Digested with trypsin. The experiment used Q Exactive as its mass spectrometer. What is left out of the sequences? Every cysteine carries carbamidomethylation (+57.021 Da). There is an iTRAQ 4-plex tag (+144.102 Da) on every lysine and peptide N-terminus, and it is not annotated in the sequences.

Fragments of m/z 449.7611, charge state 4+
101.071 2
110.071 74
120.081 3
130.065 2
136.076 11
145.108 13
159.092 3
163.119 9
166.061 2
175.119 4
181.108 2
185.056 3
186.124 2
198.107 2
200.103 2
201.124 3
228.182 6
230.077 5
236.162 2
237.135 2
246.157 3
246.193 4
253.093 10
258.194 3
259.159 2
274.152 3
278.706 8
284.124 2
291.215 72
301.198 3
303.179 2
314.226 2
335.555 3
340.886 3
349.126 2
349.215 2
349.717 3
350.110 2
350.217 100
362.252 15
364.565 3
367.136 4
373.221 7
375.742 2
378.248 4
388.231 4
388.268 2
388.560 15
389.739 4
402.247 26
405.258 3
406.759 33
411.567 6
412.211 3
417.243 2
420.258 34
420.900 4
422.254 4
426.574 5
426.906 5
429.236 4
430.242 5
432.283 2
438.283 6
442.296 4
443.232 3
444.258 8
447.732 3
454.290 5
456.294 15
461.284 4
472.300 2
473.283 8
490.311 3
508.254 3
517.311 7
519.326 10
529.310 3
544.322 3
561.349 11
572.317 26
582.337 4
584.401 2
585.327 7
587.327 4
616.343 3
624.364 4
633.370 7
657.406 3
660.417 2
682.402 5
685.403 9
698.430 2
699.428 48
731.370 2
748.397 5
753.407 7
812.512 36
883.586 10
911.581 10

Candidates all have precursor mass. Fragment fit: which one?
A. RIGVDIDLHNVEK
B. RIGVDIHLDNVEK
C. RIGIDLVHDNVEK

Option C.

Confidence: 0.99
Peak annotations:
mz,ion
110.071,imm. H
145.108,intact tag
230.077,int DN
236.162,b3++
237.135,int VH
253.093,int HD
291.215,y1+
350.217,b5++
367.136,int HDN
388.560,b9+++
402.247,y2-H2O+
406.759,b6++
420.258,y2+
426.574,b10+++
426.906,b10+++ isotope
443.232,y6++
454.290,b3-NH3+
456.294,b7++
519.326,y3+
582.337,b9++
584.401,b4+
616.343,y4-NH3+
633.370,y4+
682.402,b5-NH3+
699.428,b5+
731.370,y5-NH3+
748.397,y5+
753.407,b12++
812.512,b6+
883.586,a7+
911.581,b7+